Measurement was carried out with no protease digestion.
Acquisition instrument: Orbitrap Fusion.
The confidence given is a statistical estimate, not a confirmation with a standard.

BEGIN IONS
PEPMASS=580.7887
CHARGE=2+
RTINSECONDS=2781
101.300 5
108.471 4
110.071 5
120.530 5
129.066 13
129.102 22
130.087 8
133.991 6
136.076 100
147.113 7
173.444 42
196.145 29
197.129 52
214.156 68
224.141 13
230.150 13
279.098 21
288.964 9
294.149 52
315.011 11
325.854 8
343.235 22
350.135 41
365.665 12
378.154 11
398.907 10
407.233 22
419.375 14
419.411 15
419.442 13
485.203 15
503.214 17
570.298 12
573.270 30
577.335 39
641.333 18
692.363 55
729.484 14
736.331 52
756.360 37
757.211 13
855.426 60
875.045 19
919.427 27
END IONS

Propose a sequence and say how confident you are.
QIYDAYIM[+15.9949]K
Assignment confidence: high, 99%
Alternative assignments: none

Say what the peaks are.
129.102 y(1)-H2O, 130.087 y(1)-NH3, 136.076 immonium Y, 147.113 y(1), 214.156 a(2), 224.141 b(2)-H2O, 230.150 y(2)-CH4SO, 279.098 int. YD, 294.149 y(2), 343.235 y(3)-CH4SO, 350.135 int. YDA, 407.233 y(3), 503.214 b(4)-NH3, 570.298 y(4), 573.270 b(5)-H2O, 577.335 y(5)-CH4SO, 641.333 y(5), 692.363 y(6)-CH4SO, 736.331 b(6)-H2O, 756.360 y(6), 855.426 y(7)-CH4SO, 919.427 y(7)

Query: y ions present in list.
y1, y2, y3, y4, y5, y6 and y7.

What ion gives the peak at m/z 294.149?
The peak at m/z 294.149 is the ion y(2), which here means the last 2 residues (MK), charge 1+.

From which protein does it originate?
G protein-coupled receptor kinase 3 (GRK3, P35626), residues 107 to 115.